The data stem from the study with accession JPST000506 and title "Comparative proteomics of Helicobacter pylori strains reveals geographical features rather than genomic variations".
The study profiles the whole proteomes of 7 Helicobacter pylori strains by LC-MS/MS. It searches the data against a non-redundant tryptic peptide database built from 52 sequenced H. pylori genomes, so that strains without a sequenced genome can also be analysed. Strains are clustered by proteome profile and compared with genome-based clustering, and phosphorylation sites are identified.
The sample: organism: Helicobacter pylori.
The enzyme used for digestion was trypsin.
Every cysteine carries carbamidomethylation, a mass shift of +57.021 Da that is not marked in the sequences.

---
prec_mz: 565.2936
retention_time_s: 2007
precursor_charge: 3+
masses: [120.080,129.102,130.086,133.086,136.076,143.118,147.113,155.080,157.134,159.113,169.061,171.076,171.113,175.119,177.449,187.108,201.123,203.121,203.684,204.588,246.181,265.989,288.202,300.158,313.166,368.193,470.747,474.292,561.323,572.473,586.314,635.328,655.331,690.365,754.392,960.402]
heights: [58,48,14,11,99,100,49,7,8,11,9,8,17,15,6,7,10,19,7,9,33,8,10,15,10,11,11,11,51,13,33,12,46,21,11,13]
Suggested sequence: GIQSVLENYESLDVK
P(correct): 0.90
Modified residues: none
Elemental formula: C74H120N18O27
Calculated monoisotopic mass: 1692.8570 Da
Precursor error: +1.1 ppm
Bonds covered: 6 of 14
Residues the ladder does not order: G1-I2, Q3-Y9, L12-D13
Identified fragments: 147.113 (y1), 246.181 (y2), 474.292 (y4), 561.323 (y5), 690.365 (y6), 171.113 (b2), 129.102 (y1-H2O), 130.086 (y1-NH3), 368.193 (b4-H2O), 143.118 (a2), 159.113 (internal SV-CO), 187.108 (internal SV), 201.123 (internal SL), 136.076 (immonium Y)